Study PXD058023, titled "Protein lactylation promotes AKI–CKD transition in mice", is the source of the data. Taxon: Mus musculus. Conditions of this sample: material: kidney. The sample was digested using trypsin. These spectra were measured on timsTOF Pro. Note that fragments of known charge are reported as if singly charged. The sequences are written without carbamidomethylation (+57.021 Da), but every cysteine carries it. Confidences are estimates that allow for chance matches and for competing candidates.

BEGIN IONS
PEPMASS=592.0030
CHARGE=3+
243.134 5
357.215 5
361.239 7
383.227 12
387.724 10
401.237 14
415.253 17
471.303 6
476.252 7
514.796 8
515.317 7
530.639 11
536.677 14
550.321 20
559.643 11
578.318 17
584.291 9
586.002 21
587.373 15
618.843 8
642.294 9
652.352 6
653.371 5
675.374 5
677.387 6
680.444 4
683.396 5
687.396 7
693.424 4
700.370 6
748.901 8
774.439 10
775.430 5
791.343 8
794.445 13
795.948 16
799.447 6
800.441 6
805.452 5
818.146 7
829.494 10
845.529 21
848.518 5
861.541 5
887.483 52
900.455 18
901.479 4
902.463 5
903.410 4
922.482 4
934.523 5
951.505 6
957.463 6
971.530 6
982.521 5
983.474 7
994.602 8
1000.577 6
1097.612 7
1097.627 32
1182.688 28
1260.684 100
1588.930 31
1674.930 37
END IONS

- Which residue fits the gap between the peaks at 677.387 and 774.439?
  The spacing comes out at 97.052. That corresponds to proline (P), residue mass 97.053.

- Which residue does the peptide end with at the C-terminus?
  The residue is lysine (K).

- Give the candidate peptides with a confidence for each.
  VSK(+86.04)IYPLPHMYVIK
Conf.: 90%

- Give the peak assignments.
  653.371  y5
887.483  y7
1000.577  y8
1097.612  y9
1260.684  y10
687.396  y11^2
794.445  y12^2
1674.930  y13
401.237  b3
677.387  b5
774.439  b6
387.724  b6^2
383.227  b3-H2O
748.901  b12-H2O^2
805.452  b13-H2O^2
586.002  precursor-H2O^3
415.253  internal SK(+86.04)I
578.318  internal SK(+86.04)IY

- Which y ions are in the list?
  y5, y7, y8, y9, y10, y11, y12 and y13.